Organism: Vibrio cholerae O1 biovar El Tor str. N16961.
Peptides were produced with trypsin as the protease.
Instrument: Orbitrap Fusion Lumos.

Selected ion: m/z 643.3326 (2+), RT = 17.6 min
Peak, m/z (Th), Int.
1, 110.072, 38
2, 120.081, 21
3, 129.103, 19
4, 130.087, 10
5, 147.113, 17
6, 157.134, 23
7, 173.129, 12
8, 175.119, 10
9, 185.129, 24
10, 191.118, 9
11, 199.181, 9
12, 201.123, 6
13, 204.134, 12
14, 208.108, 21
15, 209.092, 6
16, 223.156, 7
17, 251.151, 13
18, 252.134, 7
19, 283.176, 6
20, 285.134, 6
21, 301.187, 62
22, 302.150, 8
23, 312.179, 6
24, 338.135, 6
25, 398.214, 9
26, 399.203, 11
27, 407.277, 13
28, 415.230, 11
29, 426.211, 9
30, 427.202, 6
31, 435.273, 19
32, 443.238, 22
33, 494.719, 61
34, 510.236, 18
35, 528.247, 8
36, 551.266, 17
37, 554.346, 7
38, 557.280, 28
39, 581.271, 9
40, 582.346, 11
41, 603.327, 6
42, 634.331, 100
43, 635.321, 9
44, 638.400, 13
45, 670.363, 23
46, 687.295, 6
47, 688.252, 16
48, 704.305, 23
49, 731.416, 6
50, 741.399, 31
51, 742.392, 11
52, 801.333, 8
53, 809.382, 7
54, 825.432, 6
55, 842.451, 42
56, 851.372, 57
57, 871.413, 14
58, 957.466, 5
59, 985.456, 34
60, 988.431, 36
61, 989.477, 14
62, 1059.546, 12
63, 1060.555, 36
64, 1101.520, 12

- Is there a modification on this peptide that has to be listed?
  No reportable modification.

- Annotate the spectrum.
  175.119 y1; 443.238 y4; 557.280 y5; 670.363 y6; 741.399 y7; 842.451 y8; 1060.555 y10; 208.108 b2-H2O; 209.092 b2-NH3; 426.211 b4-H2O; 427.202 b4-NH3; 528.247 b5-NH3; 825.432 b8-H2O; 634.331 prec-H2O++; 120.081 imm. F

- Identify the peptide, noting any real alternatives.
    QPAFTAINPNGR 0.90
Another precursor seems to contribute: ALLHFC(+57.02)ENPGK (2+, m/z 643.32): 147.113 y1; 185.129 b2; 204.134 y2; 301.187 y3; 415.230 y4; 435.273 b4; 704.305 y6; 851.372 y7; 871.413 b7; 985.456 b8; 988.431 y8; 1101.520 y9